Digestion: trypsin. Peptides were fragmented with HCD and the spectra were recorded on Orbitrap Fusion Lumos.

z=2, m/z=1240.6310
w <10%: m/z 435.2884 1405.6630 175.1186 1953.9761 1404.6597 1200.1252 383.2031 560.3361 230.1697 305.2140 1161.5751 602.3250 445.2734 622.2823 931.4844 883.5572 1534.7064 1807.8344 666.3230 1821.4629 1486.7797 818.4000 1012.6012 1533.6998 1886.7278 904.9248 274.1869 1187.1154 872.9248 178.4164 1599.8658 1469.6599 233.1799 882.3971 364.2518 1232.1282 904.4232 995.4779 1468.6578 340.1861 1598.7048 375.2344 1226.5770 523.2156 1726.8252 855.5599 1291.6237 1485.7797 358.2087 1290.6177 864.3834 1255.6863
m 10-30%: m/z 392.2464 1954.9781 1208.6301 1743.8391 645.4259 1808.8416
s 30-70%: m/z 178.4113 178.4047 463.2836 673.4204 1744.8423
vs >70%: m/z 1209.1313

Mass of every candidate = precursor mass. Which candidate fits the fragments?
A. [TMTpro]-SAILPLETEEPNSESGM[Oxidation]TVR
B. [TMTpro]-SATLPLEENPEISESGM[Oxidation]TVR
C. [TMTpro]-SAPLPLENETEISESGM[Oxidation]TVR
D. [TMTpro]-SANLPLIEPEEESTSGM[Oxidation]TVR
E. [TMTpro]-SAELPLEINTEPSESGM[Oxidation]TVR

Select C ([TMTpro]-SAPLPLENETEISESGM[Oxidation]TVR). b and y ions matched: 7 for A, 9 for B, 17 for C, 6 for D and 7 for E.

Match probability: 99%
Fragment matches: b2 at 463.2836; b4 at 673.4204; y16-CH4SO 13C at 1744.8423; b1 at 392.2464; precursor-CH4SO++ at 1208.6301; y16-CH4SO at 1743.8391; a4 at 645.4259; a2 at 435.2884; y13-CH4SO 13C at 1405.6630; y1 at 175.1186; y18-CH4SO at 1953.9761; y13-CH4SO at 1404.6597; b3 at 560.3361; tag ion at 305.2140; y11-CH4SO at 1161.5751; y6-CH4SO at 602.3250; b2-H2O at 445.2734; y9-CH4SO at 931.4844; b6 at 883.5572; y14-CH4SO 13C at 1534.7064; y16 at 1807.8344; y6 at 666.3230; y8-CH4SO at 818.4000; b7 at 1012.6012; y14-CH4SO at 1533.6998; y16++ 13C at 904.9248; y2 at 274.1869; y13 13C at 1469.6599; y8 at 882.3971; a1 at 364.2518; y16++ at 904.4232; y9 at 995.4779; y13 at 1468.6578; internal PLE at 340.1861; y3 at 375.2344; a6 at 855.5599; y12-CH4SO 13C at 1291.6237; b11 at 1485.7797; y3-NH3 at 358.2087; y12-CH4SO at 1290.6177; y8-H2O at 864.3834; b9 at 1255.6863